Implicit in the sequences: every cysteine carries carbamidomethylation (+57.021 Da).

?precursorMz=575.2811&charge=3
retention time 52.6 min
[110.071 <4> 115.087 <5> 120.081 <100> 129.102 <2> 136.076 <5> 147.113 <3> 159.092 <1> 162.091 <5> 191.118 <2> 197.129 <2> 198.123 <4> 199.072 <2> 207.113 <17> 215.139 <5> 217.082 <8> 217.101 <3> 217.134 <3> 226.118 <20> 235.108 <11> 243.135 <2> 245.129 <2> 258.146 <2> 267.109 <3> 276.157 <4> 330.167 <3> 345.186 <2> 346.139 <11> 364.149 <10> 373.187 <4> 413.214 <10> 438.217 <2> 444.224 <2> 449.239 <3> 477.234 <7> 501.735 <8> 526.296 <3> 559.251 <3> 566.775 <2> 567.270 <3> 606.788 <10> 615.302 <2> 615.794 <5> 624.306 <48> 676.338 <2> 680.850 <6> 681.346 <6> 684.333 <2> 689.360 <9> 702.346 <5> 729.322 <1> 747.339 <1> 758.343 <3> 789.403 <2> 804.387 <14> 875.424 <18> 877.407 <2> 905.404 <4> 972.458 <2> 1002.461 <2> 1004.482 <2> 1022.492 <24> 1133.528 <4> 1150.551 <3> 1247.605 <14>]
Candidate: FSELPQFADYLHEK [0.99]
PTMs: none | Backbone bonds with an ion: 12 of 13 | Measured neutral mass: 1722.821 Da | Residues the ladder does not order: F1-S2
What each peak is:
120.081	Imm-F
624.306	y10^2
1022.492	y8
226.118	int PQ
875.424	y7
207.113	y3^2
1247.605	y10
804.387	y6
346.139	b3-18
235.108	b2
364.149	b3
413.214	y3
689.360	y5
217.082	int SE
477.234	b4
681.346	y11^2 13C
680.850	y11^2
702.346	b6
615.794	y10-17^2
215.139	int EL-28
136.076	Imm-Y
1133.528	y9-17
198.123	int PQ-28
110.071	Imm-H
276.157	y2
373.187	int PQF
147.113	y1
330.167	int SEL
567.270	y9-17^2
526.296	y4
559.251	int PQFAD
1150.551	y9
449.239	a4
267.109	int HE
243.135	int EL
566.775	y9-18^2
444.224	int PQFA
684.333	b6-18
615.302	y10-18^2
129.102	y1-18
438.217	y7^2
345.186	y5^2
1004.482	y8-18
199.072	int SE-18
258.146	y2-18

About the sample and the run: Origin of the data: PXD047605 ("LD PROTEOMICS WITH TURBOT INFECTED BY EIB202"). Sample organism: Scophthalmus maximus. Sample details: material: liver lipid droplets; time: 48 hours post-injection; treatment: PBS injection (control). Digestion protease: trypsin. These are HCD spectra acquired on Q Exactive HF.